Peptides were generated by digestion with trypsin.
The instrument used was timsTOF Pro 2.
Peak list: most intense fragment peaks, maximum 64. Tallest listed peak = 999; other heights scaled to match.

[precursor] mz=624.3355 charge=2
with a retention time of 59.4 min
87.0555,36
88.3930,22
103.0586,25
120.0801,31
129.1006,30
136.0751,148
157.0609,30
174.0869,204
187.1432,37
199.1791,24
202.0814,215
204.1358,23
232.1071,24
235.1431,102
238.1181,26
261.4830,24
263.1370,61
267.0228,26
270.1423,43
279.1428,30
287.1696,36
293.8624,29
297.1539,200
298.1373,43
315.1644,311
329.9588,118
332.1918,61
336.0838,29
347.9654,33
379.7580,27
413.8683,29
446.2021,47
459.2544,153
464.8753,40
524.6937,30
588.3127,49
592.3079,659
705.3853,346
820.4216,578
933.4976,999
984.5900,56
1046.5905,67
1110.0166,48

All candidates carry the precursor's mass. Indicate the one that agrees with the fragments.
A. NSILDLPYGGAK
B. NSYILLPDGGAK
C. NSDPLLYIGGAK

A, that is, NSILDLPYGGAK.

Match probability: 99%
Explained peaks:
| m/z | ion |
|---|---|
| 933.4976 | y9+ |
| 592.3079 | y6+ |
| 820.4216 | y8+ |
| 705.3853 | y7+ |
| 315.1644 | b3+ |
| 202.0814 | b2+ |
| 174.0869 | a2+ |
| 297.1539 | b3-H2O+ |
| 136.0751 | Y immonium |
| 1046.5905 | y10+ |
| 332.1918 | y4+ |
| 446.2021 | int. PYGGA |
| 298.1373 | b3-NH3+ |
| 287.1696 | a3+ |
| 87.0555 | a1+ |
| 129.1006 | y1-H2O+ |